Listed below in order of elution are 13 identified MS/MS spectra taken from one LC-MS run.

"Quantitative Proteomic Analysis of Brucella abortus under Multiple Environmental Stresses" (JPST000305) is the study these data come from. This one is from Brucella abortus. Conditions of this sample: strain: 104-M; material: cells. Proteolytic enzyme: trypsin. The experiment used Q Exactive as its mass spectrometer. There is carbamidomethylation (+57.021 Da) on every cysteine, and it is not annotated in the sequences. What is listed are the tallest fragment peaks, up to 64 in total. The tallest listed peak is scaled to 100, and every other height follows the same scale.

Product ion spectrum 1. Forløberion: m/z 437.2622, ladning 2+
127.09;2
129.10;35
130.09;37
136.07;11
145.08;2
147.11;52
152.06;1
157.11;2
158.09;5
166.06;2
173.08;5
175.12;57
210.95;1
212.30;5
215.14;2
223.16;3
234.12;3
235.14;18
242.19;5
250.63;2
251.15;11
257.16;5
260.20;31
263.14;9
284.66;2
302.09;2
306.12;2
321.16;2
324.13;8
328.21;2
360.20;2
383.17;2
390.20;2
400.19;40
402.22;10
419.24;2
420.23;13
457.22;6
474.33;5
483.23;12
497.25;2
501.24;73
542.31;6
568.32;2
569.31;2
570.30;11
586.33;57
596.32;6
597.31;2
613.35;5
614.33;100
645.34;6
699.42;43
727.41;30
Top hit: RGADTIIK (very strong, 99%)
Explained peaks: 147.11 = y1; 260.20 = y2; 474.33 = y4; 400.19 = b4; 501.24 = b5; 614.33 = b6; 727.41 = b7; 129.10 = y1-H2O; 130.09 = y1-NH3; 242.19 = y2-H2O; 383.17 = b4-NH3; 483.23 = b5-H2O; 596.32 = b6-H2O; 586.33 = a6; 699.42 = a7; 215.14 = internal-TI

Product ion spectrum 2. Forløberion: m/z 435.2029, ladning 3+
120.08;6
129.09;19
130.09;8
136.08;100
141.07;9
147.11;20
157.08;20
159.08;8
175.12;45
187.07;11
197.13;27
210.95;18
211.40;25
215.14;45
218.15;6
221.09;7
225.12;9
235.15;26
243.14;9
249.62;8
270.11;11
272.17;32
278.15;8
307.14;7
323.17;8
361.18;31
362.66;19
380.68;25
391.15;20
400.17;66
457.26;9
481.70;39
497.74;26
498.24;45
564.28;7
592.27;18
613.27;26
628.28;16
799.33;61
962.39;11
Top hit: ELVYGEDHADR (very strong, 99%)
Explained peaks: 175.12 = y1; 361.18 = y3; 498.24 = y4; 249.62 = y4++; 613.27 = y5; 307.14 = y5++; 799.33 = y7; 400.17 = y7++; 962.39 = y8; 481.70 = y8++; 243.14 = b2; 362.66 = y6-H2O++; 225.12 = b2-H2O; 215.14 = a2; 159.08 = internal-GE-CO; 187.07 = internal-GE; 221.09 = internal-YG; 136.08 = Y immonium

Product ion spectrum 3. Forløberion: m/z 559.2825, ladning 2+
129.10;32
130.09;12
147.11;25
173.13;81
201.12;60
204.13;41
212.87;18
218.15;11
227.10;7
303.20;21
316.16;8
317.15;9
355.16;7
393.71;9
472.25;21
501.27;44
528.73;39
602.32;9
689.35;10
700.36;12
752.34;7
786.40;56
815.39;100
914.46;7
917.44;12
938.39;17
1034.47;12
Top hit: TVMPSTPADAK (very strong, 99%)
Explained peaks: 147.11 = y1; 218.15 = y2; 501.27 = y5; 602.32 = y6; 689.35 = y7; 786.40 = y8; 393.71 = y8++; 917.44 = y9; 201.12 = b2; 129.10 = y1-H2O; 130.09 = y1-NH3; 316.16 = y3-NH3; 173.13 = a2; 355.16 = internal-PADA

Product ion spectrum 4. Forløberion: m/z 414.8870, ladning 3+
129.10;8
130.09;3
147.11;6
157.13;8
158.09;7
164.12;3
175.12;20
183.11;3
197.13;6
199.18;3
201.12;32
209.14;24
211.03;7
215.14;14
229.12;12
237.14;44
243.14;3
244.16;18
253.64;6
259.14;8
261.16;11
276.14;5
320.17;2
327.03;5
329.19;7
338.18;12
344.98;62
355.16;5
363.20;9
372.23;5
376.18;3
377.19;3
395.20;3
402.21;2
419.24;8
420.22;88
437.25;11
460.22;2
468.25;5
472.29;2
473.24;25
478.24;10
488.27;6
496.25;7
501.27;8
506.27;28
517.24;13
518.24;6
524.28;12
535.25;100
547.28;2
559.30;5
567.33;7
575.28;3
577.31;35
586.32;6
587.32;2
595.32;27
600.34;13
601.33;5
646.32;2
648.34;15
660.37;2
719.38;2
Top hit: HVTVSALDGSTR (very strong, 99%)
Explained peaks: 175.12 = y1; 363.20 = y3; 420.22 = y4; 535.25 = y5; 648.34 = y6; 719.38 = y7; 237.14 = b2; 338.18 = b3; 437.25 = b4; 524.28 = b5; 595.32 = b6; 158.09 = y1-NH3; 259.14 = y2-NH3; 402.21 = y4-H2O; 517.24 = y5-H2O; 320.17 = b3-H2O; 419.24 = b4-H2O; 506.27 = b5-H2O; 253.64 = b5-H2O++; 577.31 = b6-H2O; 209.14 = a2; 567.33 = a6; 183.11 = internal-VT-H2O; 201.12 = internal-VT; 229.12 = internal-LD

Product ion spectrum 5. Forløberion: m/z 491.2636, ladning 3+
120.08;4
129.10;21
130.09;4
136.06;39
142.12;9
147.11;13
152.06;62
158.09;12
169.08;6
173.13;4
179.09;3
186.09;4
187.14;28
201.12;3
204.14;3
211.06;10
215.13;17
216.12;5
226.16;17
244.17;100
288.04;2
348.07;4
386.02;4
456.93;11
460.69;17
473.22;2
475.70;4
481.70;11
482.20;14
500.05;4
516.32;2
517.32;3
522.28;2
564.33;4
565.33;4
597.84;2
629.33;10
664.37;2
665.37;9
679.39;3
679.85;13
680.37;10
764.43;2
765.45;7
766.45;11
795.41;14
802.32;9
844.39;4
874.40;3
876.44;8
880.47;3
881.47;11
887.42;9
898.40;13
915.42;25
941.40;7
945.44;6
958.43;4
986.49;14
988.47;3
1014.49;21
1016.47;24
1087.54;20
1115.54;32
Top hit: ITVDRDESAAAVPK (strong, 90%)
Explained peaks: 147.11 = y1; 244.17 = y2; 522.28 = y10++; 629.33 = y12++; 679.85 = y13++; 129.10 = y1-H2O; 130.09 = y1-NH3; 226.16 = y2-H2O

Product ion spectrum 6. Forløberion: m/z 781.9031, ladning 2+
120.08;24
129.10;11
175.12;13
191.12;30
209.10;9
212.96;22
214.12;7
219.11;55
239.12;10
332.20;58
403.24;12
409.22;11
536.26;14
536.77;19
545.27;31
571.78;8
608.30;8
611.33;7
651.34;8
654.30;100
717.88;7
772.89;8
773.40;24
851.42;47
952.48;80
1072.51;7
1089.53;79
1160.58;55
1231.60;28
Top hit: AFLAAHTAELEAYR (very strong, 99%)
Explained peaks: 175.12 = y1; 409.22 = y3; 651.34 = y5; 851.42 = y7; 952.48 = y8; 1089.53 = y9; 545.27 = y9++; 1160.58 = y10; 1231.60 = y11; 219.11 = b2; 332.20 = b3; 403.24 = b4; 611.33 = b6; 1072.51 = y9-NH3; 536.26 = y9-H2O++; 571.78 = y10-H2O++; 191.12 = a2; 772.89 = precursor-H2O++; 209.10 = internal-AH; 239.12 = internal-HT; 120.08 = F immonium

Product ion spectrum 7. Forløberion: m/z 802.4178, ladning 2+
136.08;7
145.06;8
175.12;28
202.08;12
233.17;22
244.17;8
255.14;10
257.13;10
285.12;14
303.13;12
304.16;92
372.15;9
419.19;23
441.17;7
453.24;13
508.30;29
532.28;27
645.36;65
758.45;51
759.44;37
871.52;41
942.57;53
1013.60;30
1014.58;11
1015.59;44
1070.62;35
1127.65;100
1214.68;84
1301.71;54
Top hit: SGGTSSGGAALILLDER (very strong, 99%)
Explained peaks: 175.12 = y1; 304.16 = y2; 419.19 = y3; 532.28 = y4; 645.36 = y5; 758.45 = y6; 871.52 = y7; 942.57 = y8; 1013.60 = y9; 1070.62 = y10; 1127.65 = y11; 1214.68 = y12; 1301.71 = y13; 145.06 = b2; 202.08 = b3; 303.13 = b4; 285.12 = b4-H2O; 372.15 = b5-H2O; 257.13 = internal-GGAA

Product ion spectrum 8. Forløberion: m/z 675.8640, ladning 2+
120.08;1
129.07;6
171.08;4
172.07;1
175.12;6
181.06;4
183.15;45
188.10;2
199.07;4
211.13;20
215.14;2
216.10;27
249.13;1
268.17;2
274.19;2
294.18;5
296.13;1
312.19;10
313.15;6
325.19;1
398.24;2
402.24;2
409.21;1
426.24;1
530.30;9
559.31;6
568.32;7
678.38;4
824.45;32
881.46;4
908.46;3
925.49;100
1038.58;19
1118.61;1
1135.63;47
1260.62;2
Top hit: TNPITFFQQVR (very strong, 99%)
Explained peaks: 175.12 = y1; 274.19 = y2; 402.24 = y3; 530.30 = y4; 824.45 = y6; 925.49 = y7; 1038.58 = y8; 1135.63 = y9; 568.32 = y9++; 216.10 = b2; 313.15 = b3; 426.24 = b4; 908.46 = y7-NH3; 1118.61 = y9-NH3; 559.31 = y9-H2O++; 199.07 = b2-NH3; 296.13 = b3-NH3; 409.21 = b4-NH3; 188.10 = a2; 398.24 = a4; 215.14 = internal-IT; 249.13 = internal-TF; 294.18 = internal-PIT-H2O; 312.19 = internal-PIT; 325.19 = internal-NPI; 120.08 = F immonium

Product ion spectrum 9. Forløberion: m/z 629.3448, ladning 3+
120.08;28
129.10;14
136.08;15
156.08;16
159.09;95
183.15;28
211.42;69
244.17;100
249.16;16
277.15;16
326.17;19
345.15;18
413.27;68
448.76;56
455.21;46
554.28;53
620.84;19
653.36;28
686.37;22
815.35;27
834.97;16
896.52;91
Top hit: IYLQETEIPIDEVVPK (strong, 90%)
Explained peaks: 244.17 = y2; 686.37 = y6; 896.52 = y8; 448.76 = y8++; 277.15 = b2; 129.10 = y1-H2O; 249.16 = a2; 326.17 = internal-PID; 455.21 = internal-PIDE; 554.28 = internal-PIDEV; 136.08 = Y immonium

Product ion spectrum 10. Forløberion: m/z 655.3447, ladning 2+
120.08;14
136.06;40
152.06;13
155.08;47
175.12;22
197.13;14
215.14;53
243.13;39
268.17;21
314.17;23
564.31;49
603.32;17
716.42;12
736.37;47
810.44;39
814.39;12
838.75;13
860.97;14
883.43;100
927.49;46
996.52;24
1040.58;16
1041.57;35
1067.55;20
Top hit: ELALFGDIFER (very strong, 99%)
Explained peaks: 175.12 = y1; 564.31 = y4; 736.37 = y6; 883.43 = y7; 996.52 = y8; 1067.55 = y9; 243.13 = b2; 314.17 = b3; 215.14 = a2; 120.08 = F immonium

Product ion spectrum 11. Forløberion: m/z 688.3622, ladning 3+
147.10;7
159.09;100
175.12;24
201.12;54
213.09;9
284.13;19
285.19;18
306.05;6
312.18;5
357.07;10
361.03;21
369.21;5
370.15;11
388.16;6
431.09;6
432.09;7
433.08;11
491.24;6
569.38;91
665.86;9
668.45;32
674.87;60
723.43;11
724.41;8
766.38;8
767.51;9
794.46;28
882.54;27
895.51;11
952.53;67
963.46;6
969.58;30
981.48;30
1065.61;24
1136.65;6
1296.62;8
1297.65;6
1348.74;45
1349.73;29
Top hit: DIWNSVPDALGTAANLLHR (very strong, 99%)
Explained peaks: 175.12 = y1; 312.18 = y2; 723.43 = y6; 794.46 = y7; 895.51 = y8; 952.53 = y9; 1065.61 = y10; 1136.65 = y11; 1348.74 = y13; 674.87 = y13++; 724.41 = y14++; 665.86 = y13-H2O++; 201.12 = a2; 213.09 = internal-PD; 284.13 = internal-PDA; 370.15 = internal-WNS-H2O; 388.16 = internal-WNS; 159.09 = W immonium
Another precursor seems to contribute: LTWHDISQISDVVPLLAR, 3+, precursor 688.38. Ions: 569.38 = y5; 668.45 = y6; 767.51 = y7; 882.54 = y8; 969.58 = y9; 981.48 = b8; 1296.62 = b11

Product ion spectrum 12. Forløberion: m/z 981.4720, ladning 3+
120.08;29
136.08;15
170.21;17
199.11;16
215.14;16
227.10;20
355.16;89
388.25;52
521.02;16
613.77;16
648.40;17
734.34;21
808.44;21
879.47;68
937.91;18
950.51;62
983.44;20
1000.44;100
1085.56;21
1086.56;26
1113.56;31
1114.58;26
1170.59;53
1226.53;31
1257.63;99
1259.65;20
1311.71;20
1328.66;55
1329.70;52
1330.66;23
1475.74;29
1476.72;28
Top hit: ELGGQGGEGTNPEQLFASGYAACFLGALK (strong, 90%)
Explained peaks: 388.25 = y4; 648.40 = y6; 808.44 = y7; 879.47 = y8; 950.51 = y9; 1113.56 = y10; 1170.59 = y11; 1257.63 = y12; 1328.66 = y13; 1475.74 = y14; 1000.44 = b11; 1226.53 = b13; 215.14 = a2; 199.11 = internal-PE-CO; 227.10 = internal-PE; 355.16 = internal-PEQ; 120.08 = F immonium; 136.08 = Y immonium

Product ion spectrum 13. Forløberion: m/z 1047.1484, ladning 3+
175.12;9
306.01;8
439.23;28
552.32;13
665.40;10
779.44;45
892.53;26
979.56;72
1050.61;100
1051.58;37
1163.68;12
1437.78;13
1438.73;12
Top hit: ASNPCSEYMFLDDTACNLASINLLTYR (strong, 90%)
Explained peaks: 175.12 = y1; 439.23 = y3; 552.32 = y4; 665.40 = y5; 779.44 = y6; 892.53 = y7; 979.56 = y8; 1050.61 = y9; 1163.68 = y10; 1437.78 = y12